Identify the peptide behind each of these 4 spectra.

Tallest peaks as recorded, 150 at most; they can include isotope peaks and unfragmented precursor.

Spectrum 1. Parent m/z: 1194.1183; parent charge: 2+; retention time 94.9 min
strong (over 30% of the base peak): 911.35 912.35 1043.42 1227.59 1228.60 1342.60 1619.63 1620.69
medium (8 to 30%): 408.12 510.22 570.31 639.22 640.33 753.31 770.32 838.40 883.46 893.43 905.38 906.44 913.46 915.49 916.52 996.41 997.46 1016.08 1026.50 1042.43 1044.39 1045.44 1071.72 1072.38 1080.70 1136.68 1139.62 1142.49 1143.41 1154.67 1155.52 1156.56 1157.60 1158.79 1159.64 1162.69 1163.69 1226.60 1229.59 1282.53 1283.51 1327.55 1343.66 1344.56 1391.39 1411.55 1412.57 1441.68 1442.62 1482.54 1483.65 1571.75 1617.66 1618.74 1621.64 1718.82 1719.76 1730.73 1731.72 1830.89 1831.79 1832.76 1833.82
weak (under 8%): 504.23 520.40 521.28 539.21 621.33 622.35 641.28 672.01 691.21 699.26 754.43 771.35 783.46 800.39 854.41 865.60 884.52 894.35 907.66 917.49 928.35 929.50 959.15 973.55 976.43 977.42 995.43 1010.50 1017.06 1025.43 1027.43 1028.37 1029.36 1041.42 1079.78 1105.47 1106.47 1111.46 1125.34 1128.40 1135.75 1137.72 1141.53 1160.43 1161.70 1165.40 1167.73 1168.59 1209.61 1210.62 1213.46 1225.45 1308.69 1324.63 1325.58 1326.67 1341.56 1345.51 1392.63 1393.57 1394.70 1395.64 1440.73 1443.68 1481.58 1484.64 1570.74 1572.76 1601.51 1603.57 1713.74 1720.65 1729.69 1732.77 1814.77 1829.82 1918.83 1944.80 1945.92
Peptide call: QVQSLTC[+57.0215]EVDALK[+4.0251]GTNESLER[+6.0201]
Estimated probability: 0.90
Formula: C91[13C]6H161[2H]4N29O38S | Theoretical neutral mass: 2386.2043 Da | Mass error: +7.4 ppm | Explained intensity: 46% | Cleavages seen: 14 of 20 | Measured neutral mass: 2386.222 Da
Peak annotations:
911.35  y8
1227.59  y11
1043.42  y9
1228.60  y11 iso1
1342.60  y12
912.35  y8 iso1
1044.39  y9 iso1
1343.66  y12 iso1
1156.56  y10
1441.68  y13
1831.79  y16
1731.72  b16-NH3
1442.62  y13 iso1
1157.60  y10 iso1
640.33  b6-NH3
1730.73  y15
1832.76  y16 iso1
1080.70  y19++
1142.49  b10-H2O
1045.44  b9
753.31  y6
510.22  y4
639.22  y5 or b6-H2O
893.43  y8-H2O
1327.55  b12-NH3
1617.66  b15-NH3
1026.50  y9-NH3
1571.75  y14 iso1
1160.43  b10
1570.74  y14
1210.62  y11-NH3
1325.58  y12-NH3
854.41  y7
928.35  b8-H2O
1324.63  y12-H2O
539.21  b5-NH3
641.28  b6-NH3 iso1
754.43  y6 iso1
1732.77  b16-NH3 iso1
1944.80  y17
1945.92  y17 iso1
800.39  b7-NH3
621.33  y5-H2O
1209.61  y11-H2O
1814.77  y16-NH3
1213.46  b11-H2O
1713.74  y15-NH3
1025.43  y9-H2O

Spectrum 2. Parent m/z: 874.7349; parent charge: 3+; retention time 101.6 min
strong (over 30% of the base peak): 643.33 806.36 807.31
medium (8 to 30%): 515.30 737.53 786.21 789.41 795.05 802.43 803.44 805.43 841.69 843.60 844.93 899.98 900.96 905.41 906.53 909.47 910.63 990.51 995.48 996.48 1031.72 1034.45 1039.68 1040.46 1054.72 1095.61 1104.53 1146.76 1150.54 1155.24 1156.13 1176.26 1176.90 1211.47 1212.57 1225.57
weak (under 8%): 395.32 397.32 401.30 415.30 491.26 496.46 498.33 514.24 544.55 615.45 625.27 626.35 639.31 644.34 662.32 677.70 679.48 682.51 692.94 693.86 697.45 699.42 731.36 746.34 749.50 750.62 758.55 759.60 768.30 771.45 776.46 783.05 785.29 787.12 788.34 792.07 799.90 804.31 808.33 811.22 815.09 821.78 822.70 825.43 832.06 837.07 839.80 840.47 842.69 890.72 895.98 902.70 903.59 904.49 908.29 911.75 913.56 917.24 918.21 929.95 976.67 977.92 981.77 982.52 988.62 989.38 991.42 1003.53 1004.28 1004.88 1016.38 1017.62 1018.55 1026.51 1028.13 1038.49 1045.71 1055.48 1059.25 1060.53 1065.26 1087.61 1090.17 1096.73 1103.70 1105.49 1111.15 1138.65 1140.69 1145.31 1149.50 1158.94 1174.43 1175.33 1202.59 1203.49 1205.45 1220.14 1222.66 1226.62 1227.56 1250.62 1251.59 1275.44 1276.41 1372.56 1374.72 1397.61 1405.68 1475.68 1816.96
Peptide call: SLLTEADAGHTEFTDEVYQNESR[+10.0083]
Estimated probability: 0.99
Formula: C104[13C]6H166N26[15N]4O44 | Theoretical neutral mass: 2621.1757 Da | Mass error: +2.7 ppm | Explained intensity: 42% | Cleavages seen: 14 of 22 | Measured neutral mass: 2621.183 Da
Peak annotations:
806.36  y6
807.31  y6 iso1
643.33  y5
1155.24  y20++
1211.47  y21++
795.05  b15++
1176.26  b21++
1054.72  b19++
905.41  y7
515.30  y4
899.98  b17-H2O++
805.43  y13-H2O++
995.48  b10
789.41  y6-NH3
990.51  b18++
1104.53  y19++
737.53  b14++
1095.61  y19-H2O++
906.53  y7 iso1
996.48  b10 iso1
1225.57  b12
1034.45  y8
1149.50  y9
1372.56  b13
1397.61  y11
1226.62  b12 iso1
644.34  y5 iso1
401.30  y3
415.30  b4
1250.62  y10

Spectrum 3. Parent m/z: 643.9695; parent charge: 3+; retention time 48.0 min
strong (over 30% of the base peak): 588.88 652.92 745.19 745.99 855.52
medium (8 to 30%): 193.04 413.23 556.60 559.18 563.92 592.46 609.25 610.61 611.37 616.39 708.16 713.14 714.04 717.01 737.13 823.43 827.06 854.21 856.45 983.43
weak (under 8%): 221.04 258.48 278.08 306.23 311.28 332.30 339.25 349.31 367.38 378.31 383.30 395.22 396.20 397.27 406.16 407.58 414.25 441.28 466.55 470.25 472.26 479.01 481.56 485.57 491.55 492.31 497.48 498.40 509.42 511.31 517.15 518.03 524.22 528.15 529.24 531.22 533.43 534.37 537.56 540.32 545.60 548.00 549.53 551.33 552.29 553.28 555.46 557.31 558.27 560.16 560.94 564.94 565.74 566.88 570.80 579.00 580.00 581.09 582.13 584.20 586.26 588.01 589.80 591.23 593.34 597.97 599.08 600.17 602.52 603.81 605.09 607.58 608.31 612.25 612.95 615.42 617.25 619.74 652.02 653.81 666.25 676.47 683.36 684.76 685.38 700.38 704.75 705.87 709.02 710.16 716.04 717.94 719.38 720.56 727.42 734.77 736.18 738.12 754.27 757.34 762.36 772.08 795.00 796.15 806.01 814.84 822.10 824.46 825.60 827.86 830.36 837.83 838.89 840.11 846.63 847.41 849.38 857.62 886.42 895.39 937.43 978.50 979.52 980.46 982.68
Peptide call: GYGYGQGAGTLNM[+15.9949]DR[+6.0201]GER[+6.0201]
Estimated probability: 0.99
Formula: C66[13C]12H120N26O29S | Theoretical neutral mass: 1928.8838 Da | Mass error: +1.5 ppm | Explained intensity: 35% | Cleavages seen: 8 of 17 | Measured neutral mass: 1928.887 Da
Peak annotations:
745.19  y14++
855.52  y16++
652.92  y12++
588.88  y10++
827.06  y15++
717.01  y13++
609.25  b6-NH3
413.23  a4
193.04  a2
529.24  y4
278.08  b3
683.36  b7

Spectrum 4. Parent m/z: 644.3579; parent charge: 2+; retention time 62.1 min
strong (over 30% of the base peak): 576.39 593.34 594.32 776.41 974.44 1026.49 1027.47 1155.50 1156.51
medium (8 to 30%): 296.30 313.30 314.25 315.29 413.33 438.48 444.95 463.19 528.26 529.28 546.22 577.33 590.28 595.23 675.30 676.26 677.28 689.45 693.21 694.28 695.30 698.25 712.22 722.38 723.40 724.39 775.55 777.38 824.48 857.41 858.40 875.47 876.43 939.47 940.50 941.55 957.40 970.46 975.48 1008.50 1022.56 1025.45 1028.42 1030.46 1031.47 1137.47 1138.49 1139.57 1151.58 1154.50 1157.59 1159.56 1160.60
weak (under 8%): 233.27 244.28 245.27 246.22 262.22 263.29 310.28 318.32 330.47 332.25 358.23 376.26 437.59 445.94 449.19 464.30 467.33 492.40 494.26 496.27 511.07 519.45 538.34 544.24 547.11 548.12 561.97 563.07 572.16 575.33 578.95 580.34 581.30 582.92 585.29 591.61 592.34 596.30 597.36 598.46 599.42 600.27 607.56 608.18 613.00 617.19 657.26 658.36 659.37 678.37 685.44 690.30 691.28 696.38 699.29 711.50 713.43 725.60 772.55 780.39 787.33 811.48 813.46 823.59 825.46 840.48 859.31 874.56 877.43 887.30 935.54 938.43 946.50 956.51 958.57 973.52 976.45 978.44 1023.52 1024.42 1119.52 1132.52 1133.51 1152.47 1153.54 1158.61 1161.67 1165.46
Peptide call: K[+4.0251]ESYSIYVYK[+4.0251]
Estimated probability: 0.99
Formula: C61H82[2H]8N12O18 | Theoretical neutral mass: 1286.6998 Da | Mass error: +1.1 ppm | Explained intensity: 43% | Cleavages seen: 9 of 9 | Measured neutral mass: 1286.701 Da
Peak annotations:
1026.49  y8
1155.50  y9
1156.51  y9 iso1
1027.47  y8 iso1
974.44  b8
776.41  y6
576.39  y4
314.25  y2
694.28  b6-H2O
939.47  y7
875.47  b7
1137.47  b9
975.48  b8 iso1
940.50  y7 iso1
1138.49  b9 iso1
777.38  y6 iso1
876.43  b7 iso1
957.40  b8-NH3
413.33  y3
858.40  b7-NH3
689.45  y5
857.41  b7-H2O
712.22  b6
577.33  y4 iso1
1008.50  y8-H2O
956.51  b8-H2O
859.31  b7-NH3 iso1
494.26  b4-H2O
1119.52  b9-H2O
690.30  y5 iso1
262.22  b2
958.57  b8-NH3 iso1

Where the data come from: Sample origin: Homo sapiens. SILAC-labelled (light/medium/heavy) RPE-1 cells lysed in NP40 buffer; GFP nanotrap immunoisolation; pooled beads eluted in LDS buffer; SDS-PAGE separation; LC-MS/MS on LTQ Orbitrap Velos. Conditions of this sample: strain: RPE-1; material: cell lysate; extract: GFP nanotrap immunoprecipitation; silac channels: GFP (light), GFP-SNX3 (medium), GFP-SNX12 (heavy). Enzyme used for proteolysis: trypsin. Run on LTQ Orbitrap Velos, fragmented with CID. Fragment masses are of low resolution, good to about 0.5 m/z.